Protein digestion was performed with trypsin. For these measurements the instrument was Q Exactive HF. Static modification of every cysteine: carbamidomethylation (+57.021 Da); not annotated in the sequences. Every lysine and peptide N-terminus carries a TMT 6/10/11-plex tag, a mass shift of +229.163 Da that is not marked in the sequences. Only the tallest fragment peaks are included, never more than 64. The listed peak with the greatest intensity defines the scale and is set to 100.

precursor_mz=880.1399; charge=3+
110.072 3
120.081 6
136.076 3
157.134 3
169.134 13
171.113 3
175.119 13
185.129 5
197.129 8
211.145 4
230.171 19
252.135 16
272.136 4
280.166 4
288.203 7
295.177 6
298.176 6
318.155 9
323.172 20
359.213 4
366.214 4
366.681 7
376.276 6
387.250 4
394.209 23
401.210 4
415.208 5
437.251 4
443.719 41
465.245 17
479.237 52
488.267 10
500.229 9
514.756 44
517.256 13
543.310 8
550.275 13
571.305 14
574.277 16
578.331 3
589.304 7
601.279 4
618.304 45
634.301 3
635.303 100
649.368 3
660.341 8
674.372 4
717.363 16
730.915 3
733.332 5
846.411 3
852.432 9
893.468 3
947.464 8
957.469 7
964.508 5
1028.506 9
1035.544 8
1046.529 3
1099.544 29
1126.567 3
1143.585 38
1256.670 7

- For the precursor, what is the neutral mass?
  Neutral mass = 3 × (m/z − 1.00728) = 2637.398 Da.

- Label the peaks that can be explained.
  b4	635.303
y5	618.304
y10	1143.585
b10	1099.544
int PPGAA	394.209
int PPGA	323.172
whole tag	230.171
int PPGAAA	465.245
int PPG	252.135
b4-CH4SO	571.305
y4	517.256
y1	175.119
int PV-CO	169.134
b3	488.267
b9	1028.506
y4-NH3	500.229
b10-CH4SO	1035.544
y8	947.464
int PV	197.129
b8	957.469
y11	1256.670
int PVT	298.176
int AI	185.129
y6	733.332
b9-CH4SO	964.508
int PVT-H2O	280.166
y2-NH3	272.136
int LP	211.145
y5-NH3	601.279
int AV	171.113
int AI-CO	157.134
y10-NH3	1126.567
y9	1046.529
y7	846.411
b8-CH4SO	893.468

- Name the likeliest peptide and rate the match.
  {"NSGM[Oxidation]PPGAAAIAVLPVTLDTPMNR": "almost certain, 99%"}

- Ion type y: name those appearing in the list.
  y1, y4, y5, y6, y7, y8, y9, y10 and y11.

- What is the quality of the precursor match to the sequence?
  The theoretical m/z is 880.1347, which gives an error of +6.0 ppm.

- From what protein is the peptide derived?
  Dihydropteridine reductase (Qdpr, Q8BVI4), residues 165 to 188.

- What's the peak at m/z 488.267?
  Peak m/z 488.267 -> b3: the first 3 residues (NSG), charge 1+.